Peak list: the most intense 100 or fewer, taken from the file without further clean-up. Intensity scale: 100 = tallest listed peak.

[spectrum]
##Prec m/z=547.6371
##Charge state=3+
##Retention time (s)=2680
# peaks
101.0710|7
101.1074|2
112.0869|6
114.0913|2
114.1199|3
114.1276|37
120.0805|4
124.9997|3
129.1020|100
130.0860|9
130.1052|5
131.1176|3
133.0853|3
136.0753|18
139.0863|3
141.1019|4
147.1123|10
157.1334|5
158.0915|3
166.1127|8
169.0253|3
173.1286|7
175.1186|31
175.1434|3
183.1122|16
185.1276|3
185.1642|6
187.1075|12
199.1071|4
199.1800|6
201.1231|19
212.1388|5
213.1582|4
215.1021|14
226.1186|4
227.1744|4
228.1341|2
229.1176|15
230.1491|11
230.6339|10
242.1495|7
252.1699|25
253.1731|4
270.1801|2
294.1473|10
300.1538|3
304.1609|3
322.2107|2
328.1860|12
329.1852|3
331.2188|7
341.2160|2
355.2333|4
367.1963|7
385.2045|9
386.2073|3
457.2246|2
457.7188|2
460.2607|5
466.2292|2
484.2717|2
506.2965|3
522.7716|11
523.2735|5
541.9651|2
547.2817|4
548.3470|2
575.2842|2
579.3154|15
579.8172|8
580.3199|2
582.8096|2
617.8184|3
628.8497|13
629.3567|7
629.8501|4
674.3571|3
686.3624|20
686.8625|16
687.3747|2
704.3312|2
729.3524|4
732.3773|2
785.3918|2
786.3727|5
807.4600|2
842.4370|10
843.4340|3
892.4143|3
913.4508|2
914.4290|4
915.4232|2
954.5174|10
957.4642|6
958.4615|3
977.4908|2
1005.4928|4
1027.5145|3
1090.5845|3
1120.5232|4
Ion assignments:
101.0710  Q immonium
101.1074  K immonium
112.0869  R-NH3 immonium
114.0913  a1
158.0915  y1-NH3
166.1127  y2²⁺
175.1186  y1
230.6339  y3²⁺
252.1699  b2-H2O
253.1731  b2-H2O+i
270.1801  b2
328.1860  internal DVL
331.2188  y2
341.2160  internal LQV
355.2333  internal LLQ
367.1963  b3-H2O
385.2045  b3
386.2073  b3+i
457.2246  y7-H2O²⁺
457.7188  y7-NH3²⁺
460.2607  y3
466.2292  y7²⁺
484.2717  b4
522.7716  y8²⁺
523.2735  y8²⁺+i
541.9651  p-NH3³⁺
575.2842  y4
579.3154  y9²⁺
579.8172  y9²⁺+i
580.3199  y9²⁺+2i
582.8096  b10-NH3²⁺
628.8497  y10²⁺
629.3567  y10²⁺+i
686.3624  y11²⁺
686.8625  y11²⁺+i
704.3312  y5
785.3918  y6-H2O
786.3727  y6-NH3
913.4508  y7-H2O
914.4290  y7-NH3
1027.5145  y8-NH3
Rank 1: [Formyl]-LKDVLLQVEDERR
Match confidence: 75%
Could also be: LK[Formyl]DVLLQVEDERR (15%)
Source protein: Myosin-9 (Myh9, Q8VDD5) | Position in protein: 1844-1856 | Taxon: Mus musculus | Measured neutral mass: 1639.889 Da

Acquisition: The sample was prepared from Mus musculus. Digestion of the proteins employed trypsin. Mass spectrometer: Q Exactive HF. Fragmentation method: HCD.